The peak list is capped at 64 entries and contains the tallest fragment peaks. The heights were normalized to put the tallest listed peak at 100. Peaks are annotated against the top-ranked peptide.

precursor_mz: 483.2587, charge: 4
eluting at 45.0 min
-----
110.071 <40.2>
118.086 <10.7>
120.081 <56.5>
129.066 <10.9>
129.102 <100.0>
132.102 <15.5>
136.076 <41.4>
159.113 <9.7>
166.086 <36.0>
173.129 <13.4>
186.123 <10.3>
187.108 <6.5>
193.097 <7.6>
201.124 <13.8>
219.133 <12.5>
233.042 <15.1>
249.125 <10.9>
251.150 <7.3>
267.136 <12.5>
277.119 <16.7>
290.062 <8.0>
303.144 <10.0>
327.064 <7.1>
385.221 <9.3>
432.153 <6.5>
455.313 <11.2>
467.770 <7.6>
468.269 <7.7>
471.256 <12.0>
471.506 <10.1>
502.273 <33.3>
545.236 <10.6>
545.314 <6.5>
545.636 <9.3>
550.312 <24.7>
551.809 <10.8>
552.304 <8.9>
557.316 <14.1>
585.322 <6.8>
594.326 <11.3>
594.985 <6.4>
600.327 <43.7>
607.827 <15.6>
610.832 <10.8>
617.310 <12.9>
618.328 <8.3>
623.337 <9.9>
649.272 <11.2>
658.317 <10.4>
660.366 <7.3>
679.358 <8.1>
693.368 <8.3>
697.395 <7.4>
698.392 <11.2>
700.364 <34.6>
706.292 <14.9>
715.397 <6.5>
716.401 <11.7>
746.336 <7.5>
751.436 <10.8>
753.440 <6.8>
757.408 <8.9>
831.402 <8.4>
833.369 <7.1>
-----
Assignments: y1 at 166.09, y5 at 623.34, y6 at 751.44, y6+++ at 251.15, y9++ at 550.31, y10++ at 607.83, y13++ at 757.41, y14+++ at 557.32, y15+++ at 600.33, b5 at 617.31, b7 at 831.40, y2-H2O at 277.12, Imm-F at 120.08, Imm-Y at 136.08
Ranking: {"MERLSVDYGKKSKLEF": "very strong, 99%"}
PTMs: none | Chemical formula: C86H140N22O26S | Explained intensity: 32% | Bond coverage: 9 of 15 | Measured neutral mass: 1929.006 Da

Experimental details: Species in the dataset: Escherichia coli and Homo sapiens. Sample conditions: strain: A549; material: cells. There was no protease digestion in this experiment. Run on Orbitrap Exploris 480, fragmented with HCD.